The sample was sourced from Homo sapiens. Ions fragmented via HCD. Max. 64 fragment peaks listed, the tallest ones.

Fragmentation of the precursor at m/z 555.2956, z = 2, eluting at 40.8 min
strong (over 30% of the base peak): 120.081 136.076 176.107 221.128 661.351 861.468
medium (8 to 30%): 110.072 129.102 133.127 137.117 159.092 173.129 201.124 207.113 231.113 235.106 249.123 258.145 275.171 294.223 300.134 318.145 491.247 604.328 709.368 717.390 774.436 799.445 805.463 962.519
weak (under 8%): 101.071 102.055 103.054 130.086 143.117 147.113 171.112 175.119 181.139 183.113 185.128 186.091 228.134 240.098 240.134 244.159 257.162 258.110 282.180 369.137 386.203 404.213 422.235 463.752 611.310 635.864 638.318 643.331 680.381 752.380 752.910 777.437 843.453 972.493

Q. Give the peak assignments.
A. 147.113 is y_1 +K; 275.171 is y_2 +Q; 404.213 is y_3 +E; 491.247 is y_4 +S; 604.328 is y_5 +L; 661.351 is y_6 +G; 774.436 is y_7 +L; 861.468 is y_8 +S; 962.519 is y_9 +T; 249.123 is b_2 +FT; 129.102 is y_1-H2O; 130.086 is y_1-NH3; 257.162 is y_2-H2O; 258.145 is y_2-NH3; 386.203 is y_3-H2O; 843.453 is y_8-H2O; 422.235 is y_8-H2O^2; 231.113 is b_2-H2O; 318.145 is b_3-H2O; 221.128 is a_2; 143.117 is internal LG-CO; 171.112 is internal LG; 173.129 is internal SL-CO; 183.113 is internal SL-H2O; 201.124 is internal SL; 240.098 is internal EQ-H2O; 258.110 is internal EQ; 101.071 is imm Q; 102.055 is imm E; 120.081 is imm F

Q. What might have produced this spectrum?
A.
#1 FTSLGLSEQK, probability 99%

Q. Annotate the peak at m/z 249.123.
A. Peak m/z 249.123 -> b_2: the first 2 residues (FT), charge 1+.

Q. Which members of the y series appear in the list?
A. y1, y2, y3, y4, y5, y6, y7, y8 and y9.

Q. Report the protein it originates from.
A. Glutamine--tRNA ligase (QARS1, P47897), residues 10 to 19.

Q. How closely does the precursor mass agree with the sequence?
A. Theory gives m/z 555.2955; the error is then +0.2 ppm.